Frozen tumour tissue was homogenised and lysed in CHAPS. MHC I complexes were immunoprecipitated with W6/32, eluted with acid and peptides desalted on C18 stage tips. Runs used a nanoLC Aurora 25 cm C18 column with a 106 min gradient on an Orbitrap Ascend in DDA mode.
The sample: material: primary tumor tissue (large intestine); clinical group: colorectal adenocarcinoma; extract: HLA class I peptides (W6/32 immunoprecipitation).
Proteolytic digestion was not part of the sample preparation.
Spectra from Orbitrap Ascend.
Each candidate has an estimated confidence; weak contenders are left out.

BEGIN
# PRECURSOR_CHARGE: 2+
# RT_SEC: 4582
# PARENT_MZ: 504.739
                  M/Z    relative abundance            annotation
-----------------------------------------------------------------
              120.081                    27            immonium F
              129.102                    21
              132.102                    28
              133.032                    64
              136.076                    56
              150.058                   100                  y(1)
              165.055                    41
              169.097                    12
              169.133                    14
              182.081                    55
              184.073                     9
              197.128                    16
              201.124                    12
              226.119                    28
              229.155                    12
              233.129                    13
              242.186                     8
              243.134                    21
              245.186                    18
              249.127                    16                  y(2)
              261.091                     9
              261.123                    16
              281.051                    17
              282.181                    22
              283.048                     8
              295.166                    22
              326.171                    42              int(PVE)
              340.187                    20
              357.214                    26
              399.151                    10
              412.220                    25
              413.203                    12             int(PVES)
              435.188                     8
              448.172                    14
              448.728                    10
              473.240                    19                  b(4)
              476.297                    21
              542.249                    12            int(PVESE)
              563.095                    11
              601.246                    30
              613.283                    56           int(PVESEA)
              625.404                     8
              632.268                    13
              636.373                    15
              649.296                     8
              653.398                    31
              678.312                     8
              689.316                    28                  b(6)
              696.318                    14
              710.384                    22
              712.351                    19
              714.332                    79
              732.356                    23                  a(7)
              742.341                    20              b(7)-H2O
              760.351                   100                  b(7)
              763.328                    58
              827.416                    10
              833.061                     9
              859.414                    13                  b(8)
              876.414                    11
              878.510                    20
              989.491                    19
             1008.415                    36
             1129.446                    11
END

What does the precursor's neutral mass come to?
1007.463 Da; that is (m/z − 1.00728) times 2.

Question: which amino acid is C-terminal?
M (methionine).

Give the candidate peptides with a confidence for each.
1) FPVESEAVM (0.90)
2) ETLETWVM (0.10)
The evidence is split between these peptides.

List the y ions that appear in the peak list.
y1 and y2.

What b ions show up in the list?
b4, b6, b7 and b8.